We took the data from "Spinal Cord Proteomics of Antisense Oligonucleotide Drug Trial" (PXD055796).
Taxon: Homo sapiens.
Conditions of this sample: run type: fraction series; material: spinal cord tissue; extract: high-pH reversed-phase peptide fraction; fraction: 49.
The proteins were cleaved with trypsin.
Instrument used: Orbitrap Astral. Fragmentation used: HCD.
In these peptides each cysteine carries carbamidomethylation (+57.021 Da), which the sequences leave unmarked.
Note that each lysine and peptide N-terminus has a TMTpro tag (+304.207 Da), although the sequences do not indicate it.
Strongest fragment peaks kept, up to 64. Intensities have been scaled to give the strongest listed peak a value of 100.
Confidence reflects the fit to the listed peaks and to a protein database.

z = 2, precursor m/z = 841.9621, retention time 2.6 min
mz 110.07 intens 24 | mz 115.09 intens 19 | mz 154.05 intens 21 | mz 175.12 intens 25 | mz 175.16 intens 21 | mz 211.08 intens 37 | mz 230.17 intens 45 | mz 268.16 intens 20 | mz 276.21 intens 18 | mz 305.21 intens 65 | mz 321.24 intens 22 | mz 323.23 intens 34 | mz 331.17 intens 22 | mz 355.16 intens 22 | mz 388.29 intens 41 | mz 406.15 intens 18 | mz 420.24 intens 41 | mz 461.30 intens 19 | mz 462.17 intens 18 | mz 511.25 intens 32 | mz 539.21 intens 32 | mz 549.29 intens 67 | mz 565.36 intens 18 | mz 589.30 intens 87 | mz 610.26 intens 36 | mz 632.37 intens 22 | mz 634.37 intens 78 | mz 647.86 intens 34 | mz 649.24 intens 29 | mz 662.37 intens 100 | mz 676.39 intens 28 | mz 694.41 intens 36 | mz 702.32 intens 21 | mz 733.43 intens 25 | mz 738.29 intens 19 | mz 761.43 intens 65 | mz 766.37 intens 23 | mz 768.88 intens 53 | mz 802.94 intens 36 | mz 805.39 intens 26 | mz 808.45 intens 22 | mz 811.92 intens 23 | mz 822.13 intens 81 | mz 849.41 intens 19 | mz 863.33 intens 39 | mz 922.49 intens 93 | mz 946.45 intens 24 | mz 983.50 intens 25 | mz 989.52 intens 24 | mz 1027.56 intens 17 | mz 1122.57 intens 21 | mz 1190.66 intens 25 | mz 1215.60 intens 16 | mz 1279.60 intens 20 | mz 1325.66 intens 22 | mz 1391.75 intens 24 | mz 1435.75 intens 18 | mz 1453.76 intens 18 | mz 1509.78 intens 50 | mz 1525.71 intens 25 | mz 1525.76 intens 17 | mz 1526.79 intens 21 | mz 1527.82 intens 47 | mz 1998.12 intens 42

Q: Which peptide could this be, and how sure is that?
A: DEIVNNENK (99%)

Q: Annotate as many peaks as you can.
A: 305.21: intact tag, 420.24: b1, 565.36: y2, 634.37: a3, 662.37: b3, 676.39: y3-H2O, 761.43: b4, 808.45: y4, 922.49: y5, 989.52: b6

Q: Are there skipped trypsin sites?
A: Missed cleavages: none.